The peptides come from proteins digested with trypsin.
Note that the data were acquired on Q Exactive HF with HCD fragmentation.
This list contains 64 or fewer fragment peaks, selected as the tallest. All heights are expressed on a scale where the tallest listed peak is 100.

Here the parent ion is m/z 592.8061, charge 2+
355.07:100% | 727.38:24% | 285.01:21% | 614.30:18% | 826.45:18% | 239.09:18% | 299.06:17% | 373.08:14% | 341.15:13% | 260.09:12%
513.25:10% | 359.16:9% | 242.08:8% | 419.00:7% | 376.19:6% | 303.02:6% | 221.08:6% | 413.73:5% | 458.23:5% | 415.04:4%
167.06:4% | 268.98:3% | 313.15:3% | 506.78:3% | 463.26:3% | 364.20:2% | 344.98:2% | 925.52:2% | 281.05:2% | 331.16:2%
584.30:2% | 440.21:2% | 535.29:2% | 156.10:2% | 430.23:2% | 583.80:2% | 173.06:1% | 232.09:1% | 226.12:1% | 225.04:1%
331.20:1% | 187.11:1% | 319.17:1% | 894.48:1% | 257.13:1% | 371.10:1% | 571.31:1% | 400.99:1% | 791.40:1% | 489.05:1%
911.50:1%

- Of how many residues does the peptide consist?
  It contains 12 residues.

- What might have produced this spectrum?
  DGSVVLTHGGSR [99%]

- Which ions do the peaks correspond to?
  727.38  y7
614.30  y6
826.45  y8
341.15  b4-18
260.09  b3
513.25  y5
359.16  b4
242.08  b3-18
376.19  y4
413.73  y8^2
458.23  b5
506.78  y10^2
463.26  y9^2
364.20  y7^2
925.52  y9
331.16  a4
584.30  prec-18^2 iso1
440.21  b5-18
535.29  y11^2
430.23  a5
583.80  prec-18^2
173.06  b2
232.09  a3
187.11  internal SV
319.17  y3
571.31  b6
791.40  b8-18